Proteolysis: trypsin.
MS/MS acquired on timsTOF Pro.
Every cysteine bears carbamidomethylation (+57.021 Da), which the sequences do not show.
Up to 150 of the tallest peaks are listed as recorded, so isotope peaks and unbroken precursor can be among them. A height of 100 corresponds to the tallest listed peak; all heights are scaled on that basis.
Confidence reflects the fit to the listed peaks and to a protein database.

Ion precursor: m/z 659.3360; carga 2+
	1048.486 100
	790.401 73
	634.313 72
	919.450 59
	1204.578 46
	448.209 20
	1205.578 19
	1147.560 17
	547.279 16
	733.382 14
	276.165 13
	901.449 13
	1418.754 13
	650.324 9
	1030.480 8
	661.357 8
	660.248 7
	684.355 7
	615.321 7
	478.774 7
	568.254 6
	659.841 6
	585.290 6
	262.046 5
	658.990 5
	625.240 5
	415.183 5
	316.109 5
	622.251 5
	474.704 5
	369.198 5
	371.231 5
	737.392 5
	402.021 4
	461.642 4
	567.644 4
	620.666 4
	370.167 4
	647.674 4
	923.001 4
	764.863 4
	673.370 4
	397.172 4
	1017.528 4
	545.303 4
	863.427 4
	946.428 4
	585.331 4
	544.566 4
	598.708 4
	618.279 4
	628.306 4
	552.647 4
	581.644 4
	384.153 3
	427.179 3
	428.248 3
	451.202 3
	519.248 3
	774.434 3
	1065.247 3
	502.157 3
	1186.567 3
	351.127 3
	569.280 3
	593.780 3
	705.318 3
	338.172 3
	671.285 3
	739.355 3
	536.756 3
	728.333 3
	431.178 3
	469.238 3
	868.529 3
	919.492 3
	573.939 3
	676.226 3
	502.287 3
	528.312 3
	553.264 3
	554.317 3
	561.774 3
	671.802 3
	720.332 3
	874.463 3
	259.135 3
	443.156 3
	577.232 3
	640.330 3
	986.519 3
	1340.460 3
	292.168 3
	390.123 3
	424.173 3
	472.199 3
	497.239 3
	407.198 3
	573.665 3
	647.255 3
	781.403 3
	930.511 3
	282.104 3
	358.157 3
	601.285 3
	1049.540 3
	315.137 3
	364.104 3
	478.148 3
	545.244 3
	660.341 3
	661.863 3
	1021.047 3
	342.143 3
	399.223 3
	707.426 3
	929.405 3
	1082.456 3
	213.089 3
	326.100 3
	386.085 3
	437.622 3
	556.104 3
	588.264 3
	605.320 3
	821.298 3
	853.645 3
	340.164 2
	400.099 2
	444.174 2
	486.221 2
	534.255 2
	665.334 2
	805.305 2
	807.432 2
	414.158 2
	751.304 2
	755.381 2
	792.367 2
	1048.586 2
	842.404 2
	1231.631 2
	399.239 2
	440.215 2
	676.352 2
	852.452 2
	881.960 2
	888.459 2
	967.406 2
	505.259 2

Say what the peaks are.
y2-NH3: 259.135
y2: 276.165
internal VEE: 358.157
a4: 371.231
b4: 399.223
internal GVEE: 415.183
y4: 448.209
y5: 547.279
b6: 585.290
y12-H2O(2+): 593.780
y6: 634.313
prec-H2O(2+): 650.324
b7: 684.355
y7: 733.382
y8: 790.401
b9-H2O: 852.452
y9: 919.450
y10-H2O: 1030.480
y10: 1048.486
y11: 1147.560
y12-H2O: 1186.567
y12: 1204.578
y12 M+1: 1205.578

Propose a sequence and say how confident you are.
IGVEEGVSVGDTR
Confidence: 99%

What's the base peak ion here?
Ion y10 is the peak at m/z 1048.486: the last 10 residues (EEGVSVGDTR), charge 1+.

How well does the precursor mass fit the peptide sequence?
Expected m/z 659.3359; deviation +0.2 ppm.

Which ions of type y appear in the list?
y2, y4, y5, y6, y7, y8, y9, y10, y11 and y12.